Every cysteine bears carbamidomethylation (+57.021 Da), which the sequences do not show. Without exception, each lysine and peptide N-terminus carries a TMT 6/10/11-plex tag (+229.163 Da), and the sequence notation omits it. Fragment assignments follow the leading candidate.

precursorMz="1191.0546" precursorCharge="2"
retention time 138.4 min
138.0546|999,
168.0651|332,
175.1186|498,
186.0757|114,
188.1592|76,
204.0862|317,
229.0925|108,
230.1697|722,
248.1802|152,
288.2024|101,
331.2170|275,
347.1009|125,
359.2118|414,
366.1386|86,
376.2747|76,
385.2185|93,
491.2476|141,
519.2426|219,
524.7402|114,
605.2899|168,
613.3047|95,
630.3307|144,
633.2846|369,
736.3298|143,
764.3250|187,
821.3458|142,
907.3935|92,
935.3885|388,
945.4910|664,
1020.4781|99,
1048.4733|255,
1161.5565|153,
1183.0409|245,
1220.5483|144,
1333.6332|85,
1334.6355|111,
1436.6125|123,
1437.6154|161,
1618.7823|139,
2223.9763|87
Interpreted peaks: 230.17 is tag ion; 945.49 is y8; 175.12 is y1; 359.21 is b1; 935.39 is b6; 633.28 is b3; 331.22 is a1; 1048.47 is b7; 519.24 is b2; 764.33 is b4; 605.29 is a3; 1437.62 is b10 isotope; 1161.56 is b8; 1220.55 is y10; 630.33 is y5; 736.33 is a4; 821.35 is b5; 491.25 is a2; 347.10 is internal-CDA; 1436.61 is b10; 1334.64 is y11 isotope; 229.09 is internal-NN; 288.20 is y2; 1020.48 is a7; 613.30 is y5-NH3; 385.22 is y3-NH3; 907.39 is a6; 1333.63 is y11
ID: ECNMGNLICDAMINNNLR
Conf.: near certain
Runners-up: -
Calculated monoisotopic mass: 2380.0959 Da
Mass error: -0.5 ppm
Explained intensity: 69%
Cleavages seen: 12 of 17
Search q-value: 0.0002
Order not fixed by the main ion series: C9-D10, A11-I13

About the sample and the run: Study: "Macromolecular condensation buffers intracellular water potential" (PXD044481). organism=Mus musculus. Enzyme: trypsin. Note that the data were acquired on Q Exactive with HCD fragmentation.